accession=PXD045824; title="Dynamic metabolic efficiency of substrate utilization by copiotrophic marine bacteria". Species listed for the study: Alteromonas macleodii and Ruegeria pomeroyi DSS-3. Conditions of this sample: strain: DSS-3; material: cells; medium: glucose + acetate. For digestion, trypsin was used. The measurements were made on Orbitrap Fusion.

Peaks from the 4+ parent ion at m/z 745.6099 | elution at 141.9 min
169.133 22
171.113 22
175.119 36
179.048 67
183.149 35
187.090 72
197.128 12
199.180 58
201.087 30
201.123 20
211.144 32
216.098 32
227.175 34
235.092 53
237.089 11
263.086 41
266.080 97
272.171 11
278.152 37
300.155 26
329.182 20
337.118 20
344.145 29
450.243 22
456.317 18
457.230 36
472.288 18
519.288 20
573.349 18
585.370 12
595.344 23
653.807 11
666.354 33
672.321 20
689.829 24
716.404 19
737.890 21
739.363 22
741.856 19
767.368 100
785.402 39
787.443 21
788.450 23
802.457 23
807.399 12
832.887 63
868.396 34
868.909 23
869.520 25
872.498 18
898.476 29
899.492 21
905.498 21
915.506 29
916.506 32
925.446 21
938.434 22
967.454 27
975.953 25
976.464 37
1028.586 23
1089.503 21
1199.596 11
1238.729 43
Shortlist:
#1 ILDDISQLMTNAMGVAQGARDEAETAMK (confidence 0.90)
Intensity explained: 30%; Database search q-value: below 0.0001; Species: Ruegeria pomeroyi; Precursor neutral mass: 2978.410 Da; Order not fixed by the main ion series: I5-Q7, T10-N11, G14-A16, Q17-E24, T25-A26, M27-K28
Peak labels: y15(2+) 767.368, y16(2+) 832.887, a2 199.180, b7 785.402, y2 278.152, b4 457.230, y17(2+) 868.396, b2 227.175, b8 898.476, internal LDD 344.145, y19(2+) 975.953, y4 450.243, y21-NH3(2+) 1089.503, internal ISQ 329.182, y12(2+) 653.807
Probably mixed in: MMVDTQVRPSDVTKFPIIQAMLTVPR (4+, m/z 744.15): y1 175.119, b2 263.086, y2 272.171, y4 472.288, y5 585.370, y7 787.443, y8 915.506, y9 1028.586, y11 1238.729